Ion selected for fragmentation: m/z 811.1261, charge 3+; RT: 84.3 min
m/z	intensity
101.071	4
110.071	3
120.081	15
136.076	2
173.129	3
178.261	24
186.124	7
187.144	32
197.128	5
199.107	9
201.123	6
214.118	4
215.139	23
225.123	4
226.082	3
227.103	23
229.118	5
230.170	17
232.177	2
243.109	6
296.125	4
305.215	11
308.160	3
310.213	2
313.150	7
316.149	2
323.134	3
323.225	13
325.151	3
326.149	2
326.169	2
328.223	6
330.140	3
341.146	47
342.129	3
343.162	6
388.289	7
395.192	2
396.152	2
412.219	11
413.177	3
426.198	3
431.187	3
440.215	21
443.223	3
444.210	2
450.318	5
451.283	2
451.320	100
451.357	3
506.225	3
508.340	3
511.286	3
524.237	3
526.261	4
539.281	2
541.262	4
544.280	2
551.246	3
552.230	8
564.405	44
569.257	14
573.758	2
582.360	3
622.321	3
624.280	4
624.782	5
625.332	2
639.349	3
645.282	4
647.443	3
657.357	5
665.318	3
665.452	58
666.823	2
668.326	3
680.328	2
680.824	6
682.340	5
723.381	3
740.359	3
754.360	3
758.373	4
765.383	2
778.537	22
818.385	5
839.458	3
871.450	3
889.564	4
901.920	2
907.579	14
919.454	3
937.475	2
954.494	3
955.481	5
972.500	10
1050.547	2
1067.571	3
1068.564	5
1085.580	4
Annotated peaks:
mz,ion
451.320,y1
564.405,y2
665.452,y3
778.537,y4
907.579,y5
215.139,b2
328.223,b3
657.357,b6
972.500,b9
1085.580,b10
647.443,y3-18
889.564,y5-18
197.128,b2-18
310.213,b3-18
511.286,b5-18
639.349,b6-18
839.458,b8-18
954.494,b9-18
955.481,b9-17
1067.571,b10-18
1068.564,b10-17
187.144,a2
173.129,LS-28 internal
186.124,NV-28 internal
199.107,PE-28 internal
201.123,LS internal
214.118,NV internal
227.103,PE internal
229.118,DI internal
243.109,NQ internal
316.149,TVD internal
323.134,PEN-18 internal
325.151,ENV-18 internal
326.169,DIP internal
330.140,SNQ internal
341.146,PEN internal
343.162,ENV internal
431.187,SNQT internal
440.215,PENV internal
443.223,LSNQ internal
444.210,QTVD internal
569.257,PENVE internal
682.340,PENVEI internal
101.071,immonium Q
305.215,tag ion
Sequences that fit:
1. TILSNQTVDIPENVEITLK(tmtpro) (0.99)
Elemental formula: C101[13C]7H184N24[15N]2O36; Monoisotopic mass: 2430.3542 Da; Precursor error: +0.9 ppm; Share of listed intensity explained: 69%; Residues whose order the peaks leave open: T1-I2, S4-Q6, T7-D9, P11-V14

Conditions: The sample was sourced from Mus musculus. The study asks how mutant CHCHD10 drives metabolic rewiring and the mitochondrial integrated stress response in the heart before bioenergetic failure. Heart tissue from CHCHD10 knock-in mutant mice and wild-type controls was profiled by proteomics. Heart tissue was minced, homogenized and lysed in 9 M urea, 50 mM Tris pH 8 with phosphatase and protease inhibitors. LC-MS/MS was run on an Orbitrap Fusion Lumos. Experimental condition: material: heart. Digestion of the proteins employed trypsin. Run on Orbitrap Fusion Lumos, fragmented with HCD.